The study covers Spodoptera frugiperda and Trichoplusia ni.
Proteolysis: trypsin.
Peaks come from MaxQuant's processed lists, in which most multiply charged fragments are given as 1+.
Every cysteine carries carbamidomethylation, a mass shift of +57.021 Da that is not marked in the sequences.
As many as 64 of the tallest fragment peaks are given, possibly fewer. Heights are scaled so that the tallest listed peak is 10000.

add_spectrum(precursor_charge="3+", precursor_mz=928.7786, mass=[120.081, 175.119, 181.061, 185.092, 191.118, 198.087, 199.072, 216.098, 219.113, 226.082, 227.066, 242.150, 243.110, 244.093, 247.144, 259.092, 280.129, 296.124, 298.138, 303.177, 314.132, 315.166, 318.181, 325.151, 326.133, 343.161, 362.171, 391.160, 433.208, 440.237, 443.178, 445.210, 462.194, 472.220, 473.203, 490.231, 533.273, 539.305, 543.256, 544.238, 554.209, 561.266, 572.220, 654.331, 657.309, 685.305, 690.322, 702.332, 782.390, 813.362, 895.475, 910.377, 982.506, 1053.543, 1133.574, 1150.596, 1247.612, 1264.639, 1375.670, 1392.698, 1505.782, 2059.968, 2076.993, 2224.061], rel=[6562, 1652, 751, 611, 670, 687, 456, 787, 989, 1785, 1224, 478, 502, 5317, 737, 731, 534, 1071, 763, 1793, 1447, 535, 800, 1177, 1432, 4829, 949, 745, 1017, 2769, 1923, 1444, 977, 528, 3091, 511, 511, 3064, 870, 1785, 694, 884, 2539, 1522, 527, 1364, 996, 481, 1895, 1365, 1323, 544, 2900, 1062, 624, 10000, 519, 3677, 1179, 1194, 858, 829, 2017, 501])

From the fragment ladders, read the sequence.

For precursor m/z 928.7786 and charge 3+: neutral mass 2783.314 Da.

y series, read from the C-terminus, starting from water plus a proton (19.018):
y1 175.119: +156.101 = R
y2 303.177: +128.058 = Q
y3 440.237: +137.060 = H
y4 539.305: +99.068 = V
y5 654.331: +115.026 = D
y6 782.390: +128.059 = Q
y7 895.475: +113.085 = L/I
y8 982.506: +87.031 = S
y9 1053.543: +71.037 = A
y10 1150.596: +97.053 = P
y11 1264.639: +114.043 = N
y12 1392.698: +128.059 = Q
y13 1505.782: +113.084 = L/I
y 2076.993: +571.211 = a stretch that the mass alone does not identify
y 2224.061: +147.068 = F
From the last y ion up to MH+: 560.26 = a stretch that the mass alone does not identify

b ions: N-terminus first, starting mass one proton (1.007):
b2 244.093: +243.086 = perhaps D + Q, or E + N, or G + W (order unknown)
b3 343.161: +99.068 = V
b4 490.231: +147.070 = F
b5 561.266: +71.035 = A

So far the sequence reads <gap 243.086>VFAF<gap 571.211>LQNPASLQDVHQR, with masses in place of the unread parts. I and L are not distinguished.

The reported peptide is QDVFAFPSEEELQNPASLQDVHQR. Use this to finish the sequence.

- QD: calculated 243.086, observed 243.086
- PSEEE: calculated 571.213, observed 571.211
The whole peptide comes to 2783.315 Da, against 2783.314 measured.

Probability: 99%
Peak assignments: 120.081 immonium F, 175.119 y1, 185.092 int PS, 191.118 int FA-CO, 216.098 a2, 219.113 int FA, 226.082 b2-H2O, 227.066 b2-NH3, 242.150 int LQ, 243.110 int QN, 244.093 b2, 247.144 int VF, 259.092 int EE, 296.124 int PSE-H2O, 303.177 y2, 314.132 int PSE, 315.166 a3, 318.181 int VFA, 325.151 b3-H2O, 326.133 b3-NH3, 343.161 b3, 362.171 int DVF, 433.208 int DVFA, 440.237 y3, 443.178 int PSEE, 472.220 b4-H2O, 473.203 b4-NH3, 490.231 b4, 533.273 a5, 539.305 y4, 543.256 b5-H2O, 544.238 b5-NH3, 561.266 b5, 572.220 int PSEEE, 654.331 y5, 685.305 int PSEEEL, 690.322 b6-H2O, 782.390 y6, 895.475 y7, 982.506 y8, 1053.543 y9, 1133.574 y10-NH3, 1150.596 y10, 1247.612 y11-NH3, 1264.639 y11, 1375.670 y12-NH3, 1392.698 y12, 1505.782 y13, 2059.968 y18-NH3, 2076.993 y18, 2224.061 y19